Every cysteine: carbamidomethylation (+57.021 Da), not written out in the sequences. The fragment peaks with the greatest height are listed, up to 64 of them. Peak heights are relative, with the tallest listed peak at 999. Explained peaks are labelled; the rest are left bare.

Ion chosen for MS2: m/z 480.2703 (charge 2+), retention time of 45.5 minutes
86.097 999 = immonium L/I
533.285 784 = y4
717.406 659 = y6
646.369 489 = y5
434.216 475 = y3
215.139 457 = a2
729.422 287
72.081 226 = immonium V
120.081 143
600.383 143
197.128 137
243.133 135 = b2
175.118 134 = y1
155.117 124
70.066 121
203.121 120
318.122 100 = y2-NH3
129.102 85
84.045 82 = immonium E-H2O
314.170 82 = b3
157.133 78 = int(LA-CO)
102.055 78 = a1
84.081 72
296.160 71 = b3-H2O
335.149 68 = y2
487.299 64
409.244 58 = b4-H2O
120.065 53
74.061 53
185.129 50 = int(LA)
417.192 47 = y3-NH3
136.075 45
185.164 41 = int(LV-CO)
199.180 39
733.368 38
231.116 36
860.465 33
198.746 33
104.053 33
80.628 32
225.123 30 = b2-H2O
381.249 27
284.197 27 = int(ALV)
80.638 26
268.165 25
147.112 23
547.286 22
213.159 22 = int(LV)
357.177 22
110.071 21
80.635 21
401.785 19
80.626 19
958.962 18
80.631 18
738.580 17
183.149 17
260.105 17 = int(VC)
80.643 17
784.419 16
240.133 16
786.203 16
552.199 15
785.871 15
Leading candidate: ELALVVCR
Assignment confidence: near certain, 99%
Precursor mass error: -1.0 ppm
Bonds covered: 6 of 7
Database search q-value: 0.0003
Species: Schistosoma mansoni
Order not shown by the fragments: E1-L2

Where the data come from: Material from Schistosoma mansoni was analysed. Sample conditions: material: esophageal fragment of adult worm; time: adult, 45 days after mouse infection. The proteins had been digested by trypsin. Instrument: Q Exactive HF.